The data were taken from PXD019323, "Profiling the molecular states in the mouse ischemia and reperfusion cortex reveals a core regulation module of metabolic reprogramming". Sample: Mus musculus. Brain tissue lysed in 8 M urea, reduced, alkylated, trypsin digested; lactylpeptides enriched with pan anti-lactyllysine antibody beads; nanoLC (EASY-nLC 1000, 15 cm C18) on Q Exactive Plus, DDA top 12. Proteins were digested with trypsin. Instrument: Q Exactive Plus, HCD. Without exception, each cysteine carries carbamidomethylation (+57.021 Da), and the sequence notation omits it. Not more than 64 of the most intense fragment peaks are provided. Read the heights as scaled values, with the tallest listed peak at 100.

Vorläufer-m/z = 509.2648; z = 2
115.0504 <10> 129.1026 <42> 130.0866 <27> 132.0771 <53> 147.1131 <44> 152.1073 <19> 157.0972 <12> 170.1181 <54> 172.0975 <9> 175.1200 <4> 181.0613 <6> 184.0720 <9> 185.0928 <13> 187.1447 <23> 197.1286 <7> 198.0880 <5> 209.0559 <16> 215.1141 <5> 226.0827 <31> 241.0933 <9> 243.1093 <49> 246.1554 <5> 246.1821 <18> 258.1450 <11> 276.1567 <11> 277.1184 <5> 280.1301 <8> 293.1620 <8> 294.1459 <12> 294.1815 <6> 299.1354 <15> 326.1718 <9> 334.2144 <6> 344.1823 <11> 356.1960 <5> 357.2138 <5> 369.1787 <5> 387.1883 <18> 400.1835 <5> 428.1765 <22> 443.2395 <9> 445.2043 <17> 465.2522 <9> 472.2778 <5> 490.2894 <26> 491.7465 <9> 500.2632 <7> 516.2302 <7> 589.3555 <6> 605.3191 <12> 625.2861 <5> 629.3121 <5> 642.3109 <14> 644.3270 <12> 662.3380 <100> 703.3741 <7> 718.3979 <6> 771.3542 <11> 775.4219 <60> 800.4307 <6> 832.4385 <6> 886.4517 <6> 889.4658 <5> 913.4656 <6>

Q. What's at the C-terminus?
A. That is lysine (K).

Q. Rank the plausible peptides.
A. NQIGDK[hydroxyisobutyryl]EK [good]

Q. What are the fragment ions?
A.
- y(1), 147.1131
- y(2), 276.1567
- y(3), 490.2894
- y(4), 605.3191
- y(5), 662.3380
- y(6), 775.4219
- b(2), 243.1093
- b(3), 356.1960
- y(1)-H2O, 129.1026
- y(1)-NH3, 130.0866
- y(2)-H2O, 258.1450
- y(3)-H2O, 472.2778
- y(5)-H2O, 644.3270
- y(7)-NH3, 886.4517
- y(7)-H2O²⁺, 443.2395
- b(2)-NH3, 226.0827
- a(2), 215.1141
- prec-H2O²⁺, 500.2632
- internal-K[hydroxyisobutyryl]E-H2O, 326.1718
- internal-K[hydroxyisobutyryl]E, 344.1823
- internal-GDK[hydroxyisobutyryl], 387.1883
- internal-GDK[hydroxyisobutyryl]E, 516.2302

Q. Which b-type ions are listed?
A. b2 and b3.

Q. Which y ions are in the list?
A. y1, y2, y3, y4, y5 and y6.

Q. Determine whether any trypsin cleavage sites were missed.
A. Missed sites: 0.

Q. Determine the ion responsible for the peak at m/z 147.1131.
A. At m/z 147.1131: y(1), corresponding to the last residue (K), charge 1+.